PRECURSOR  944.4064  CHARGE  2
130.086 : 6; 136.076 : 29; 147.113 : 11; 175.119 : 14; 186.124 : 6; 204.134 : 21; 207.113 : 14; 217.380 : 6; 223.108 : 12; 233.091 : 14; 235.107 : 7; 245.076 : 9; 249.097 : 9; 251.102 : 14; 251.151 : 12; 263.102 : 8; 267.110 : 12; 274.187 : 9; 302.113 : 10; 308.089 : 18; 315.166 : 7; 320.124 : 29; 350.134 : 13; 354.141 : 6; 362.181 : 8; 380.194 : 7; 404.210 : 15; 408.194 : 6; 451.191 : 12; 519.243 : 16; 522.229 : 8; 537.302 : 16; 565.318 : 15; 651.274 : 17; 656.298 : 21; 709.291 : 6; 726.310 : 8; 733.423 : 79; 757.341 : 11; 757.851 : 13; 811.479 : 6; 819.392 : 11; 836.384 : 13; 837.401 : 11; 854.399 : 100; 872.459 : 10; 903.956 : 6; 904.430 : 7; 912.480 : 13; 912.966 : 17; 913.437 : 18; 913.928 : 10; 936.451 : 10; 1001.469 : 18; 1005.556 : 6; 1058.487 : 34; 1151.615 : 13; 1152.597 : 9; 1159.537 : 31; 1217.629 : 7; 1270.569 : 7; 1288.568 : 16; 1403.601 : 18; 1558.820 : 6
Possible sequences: {"YSSFDETGFPTHDAEGK": 0.99}
Mods: none
Elemental formula: C83H114N20O31
Theoretical neutral mass: 1886.7959 Da
Precursor error: +1.2 ppm
Share of listed intensity explained: 57%
Backbone bonds with an ion: 13 of 16
Taxon: Danio rerio
Fragment assignments:
130.086 y1-NH3
136.076 Imm-Y
147.113 y1
186.124 y2-H2O
204.134 y2
207.113 internal SF-CO
223.108 a2
233.091 b2-H2O
235.107 internal SF
245.076 internal DE
251.102 b2
263.102 internal FD
315.166 y3-H2O
320.124 b3-H2O
350.134 internal SFD
354.141 internal THD
404.210 y4
451.191 internal PTHD
519.243 y5
522.229 internal PTHDA
651.274 internal PTHDAE
656.298 y6
757.341 y7
836.384 y8-H2O
854.399 y8
1001.469 y9
1058.487 y10
1159.537 y11
1270.569 y12-H2O
1288.568 y12
1403.601 y13

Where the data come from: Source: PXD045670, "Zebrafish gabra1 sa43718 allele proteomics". The sample originates from Danio rerio. Protease: trypsin. Mass spectrometer: Q Exactive.